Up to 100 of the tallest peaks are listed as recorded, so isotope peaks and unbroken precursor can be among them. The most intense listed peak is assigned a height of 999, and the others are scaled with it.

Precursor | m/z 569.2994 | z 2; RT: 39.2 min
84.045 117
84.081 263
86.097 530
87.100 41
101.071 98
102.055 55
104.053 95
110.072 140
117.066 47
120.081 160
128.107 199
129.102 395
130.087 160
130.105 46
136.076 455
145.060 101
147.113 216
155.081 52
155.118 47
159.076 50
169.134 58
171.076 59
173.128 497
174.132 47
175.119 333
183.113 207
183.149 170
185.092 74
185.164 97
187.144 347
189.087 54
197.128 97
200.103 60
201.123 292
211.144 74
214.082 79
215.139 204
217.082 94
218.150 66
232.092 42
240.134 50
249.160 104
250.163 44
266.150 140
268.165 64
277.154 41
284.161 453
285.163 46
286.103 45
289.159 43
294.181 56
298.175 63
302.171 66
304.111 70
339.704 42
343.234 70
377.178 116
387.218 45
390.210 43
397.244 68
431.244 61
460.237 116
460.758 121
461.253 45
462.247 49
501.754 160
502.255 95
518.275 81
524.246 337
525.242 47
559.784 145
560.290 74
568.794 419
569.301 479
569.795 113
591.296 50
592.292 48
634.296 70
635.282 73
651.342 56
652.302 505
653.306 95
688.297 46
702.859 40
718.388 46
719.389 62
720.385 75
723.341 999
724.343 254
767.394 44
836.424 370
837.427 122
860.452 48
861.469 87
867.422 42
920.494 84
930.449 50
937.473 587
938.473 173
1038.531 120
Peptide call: VTTLAQFSDR (confidence 0.99)
Mods: none | Chemical formula: C49H80N14O17 | Calculated mass: 1136.5826 Da | Explained intensity: 55% | Bond coverage: 7 of 9 | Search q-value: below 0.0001 | Precursor neutral mass: 1136.584 Da | Order taken from the database: V1-T2, S8-D9
Marked peaks:
84.045  imm. Q-NH3
86.097  imm. L/I
87.100  imm. L/I isotope
101.071  imm. Q
120.081  imm. F
173.128  a2+
174.132  a2+ isotope
175.119  y1+
183.113  b2-H2O+
187.144  TL-CO internal
197.128  TL-H2O internal
200.103  AQ internal
201.123  b2+
215.139  TL internal
284.161  b3-H2O+
285.163  b3-H2O+ isotope
302.171  b3+
377.178  y3+
397.244  b4-H2O+
460.237  y8-H2O++
524.246  y4+
569.301  precursor++
634.296  y5-H2O+
635.282  y5-NH3+
652.302  y5+
653.306  y5+ isotope
723.341  y6+
724.343  y6+ isotope
836.424  y7+
837.427  y7+ isotope
937.473  y8+
938.473  y8+ isotope

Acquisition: The sample was prepared from Maribacter sp. MAR_2009_72. Conditions of this sample: strain: MAR_2009_72 (DSM 29384); material: cells; medium: HaHa_100V with 0.3 g/L casamino acids; treatment: galactose; dose: 2 g/L; time: harvest at OD600 0.25. The proteins had been digested by trypsin. MS2 spectra: HCD, acquired on Q Exactive HF.